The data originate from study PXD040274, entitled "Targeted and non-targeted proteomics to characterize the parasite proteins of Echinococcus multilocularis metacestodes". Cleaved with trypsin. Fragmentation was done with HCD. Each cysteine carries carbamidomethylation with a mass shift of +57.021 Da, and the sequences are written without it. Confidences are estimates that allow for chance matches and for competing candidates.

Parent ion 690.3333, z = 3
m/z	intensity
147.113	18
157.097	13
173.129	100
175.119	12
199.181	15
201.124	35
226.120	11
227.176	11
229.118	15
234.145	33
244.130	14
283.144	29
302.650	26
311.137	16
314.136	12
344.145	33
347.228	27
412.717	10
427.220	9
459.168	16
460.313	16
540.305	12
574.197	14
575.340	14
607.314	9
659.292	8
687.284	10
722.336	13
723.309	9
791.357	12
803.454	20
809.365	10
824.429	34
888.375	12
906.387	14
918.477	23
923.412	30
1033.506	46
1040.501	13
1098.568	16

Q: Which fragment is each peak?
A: 147.113 is y(1) +K, 234.145 is y(2) +S, 347.228 is y(3) +L, 460.313 is y(4) +L, 575.340 is y(5) +D, 803.454 is y(7) +ID, 918.477 is y(8) +D, 1033.506 is y(9) +D, 201.124 is b(2) +SL, 607.314 is b(5) +DKY, 722.336 is b(6) +D, 809.365 is b(7) +S, 923.412 is b(8) +N, 427.220 is b(4)-NH3, 791.357 is b(7)-H2O, 906.387 is b(8)-NH3, 173.129 is a(2), 199.181 is int(LL-CO), 227.176 is int(LL), 229.118 is int(LD), 244.130 is int(DK), 344.145 is int(IDD)

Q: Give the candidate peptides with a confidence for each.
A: SLDKYDSNIDDIDDLLSK (99%)